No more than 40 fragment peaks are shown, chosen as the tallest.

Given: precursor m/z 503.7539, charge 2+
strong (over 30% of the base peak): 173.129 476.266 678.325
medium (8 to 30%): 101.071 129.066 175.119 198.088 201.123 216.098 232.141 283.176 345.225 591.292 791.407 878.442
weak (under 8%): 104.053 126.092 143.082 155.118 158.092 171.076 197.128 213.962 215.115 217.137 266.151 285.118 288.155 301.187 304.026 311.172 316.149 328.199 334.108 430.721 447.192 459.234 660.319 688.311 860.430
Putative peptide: GASLSDMIGR
Probability: 99%
Lower-ranked matches: none
Modifications: none; Error: +1.9 ppm; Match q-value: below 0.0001; Taxon: Helicobacter cinaedi; Measured neutral mass: 1005.493 Da
Peaks accounted for:
y6	678.325
y4	476.266
int. SL-CO	173.129
y5	591.292
y7	791.407
b3	216.098
y8	878.442
b3-H2O	198.088
a2	101.071
b2	129.066
y3	345.225
y2	232.141
int. SL	201.123
y1	175.119
int. SDM	334.108
b4-H2O	311.172
y8-H2O++	430.721
y2-NH3	215.115
y6-H2O	660.319
y1-NH3	158.092
y3-NH3	328.199
y8-H2O	860.430
int. SLS	288.155
int. LSDM	447.192
imm(M)	104.053
y4-NH3	459.234
int. LSD	316.149

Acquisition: The origin of the sample is Helicobacter cinaedi CCUG 18818 = ATCC BAA-847. Experimental condition: strain: ATCC BAA-847. The digest was prepared with trypsin. Instrument | Q Exactive HF.